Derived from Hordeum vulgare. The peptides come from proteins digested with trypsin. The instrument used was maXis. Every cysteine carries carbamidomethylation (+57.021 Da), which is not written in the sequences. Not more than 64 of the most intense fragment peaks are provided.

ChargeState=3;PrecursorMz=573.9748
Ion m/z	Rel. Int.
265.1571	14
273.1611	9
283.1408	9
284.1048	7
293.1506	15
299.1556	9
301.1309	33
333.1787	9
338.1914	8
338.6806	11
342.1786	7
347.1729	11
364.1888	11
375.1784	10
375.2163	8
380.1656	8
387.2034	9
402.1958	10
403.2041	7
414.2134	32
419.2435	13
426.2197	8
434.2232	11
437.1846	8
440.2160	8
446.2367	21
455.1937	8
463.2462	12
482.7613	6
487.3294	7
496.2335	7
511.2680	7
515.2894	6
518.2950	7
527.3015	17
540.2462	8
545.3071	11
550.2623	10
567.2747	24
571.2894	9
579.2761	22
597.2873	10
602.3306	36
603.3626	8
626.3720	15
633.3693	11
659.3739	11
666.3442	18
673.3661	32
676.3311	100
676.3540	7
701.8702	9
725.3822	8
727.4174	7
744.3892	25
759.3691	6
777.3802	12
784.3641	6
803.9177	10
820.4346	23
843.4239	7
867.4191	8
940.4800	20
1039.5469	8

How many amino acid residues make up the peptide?
Number of residues: 15.

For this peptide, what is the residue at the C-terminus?
Lysine (K).

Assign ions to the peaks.
y3 333.1787; b4-H2O 387.2034; y4 434.2232; y9-H2O++ 511.2680; b5-H2O 550.2623; y5-H2O 579.2761; y5 597.2873; y12++ 701.8702; y6 725.3822; y14++ 803.9177; y8 940.4800; y9 1039.5469

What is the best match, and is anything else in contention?
IGFSYLVSQKYTGEK
Est. probability: 99%

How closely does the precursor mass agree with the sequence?
Against the calculated m/z of 573.9699, the error is +8.5 ppm.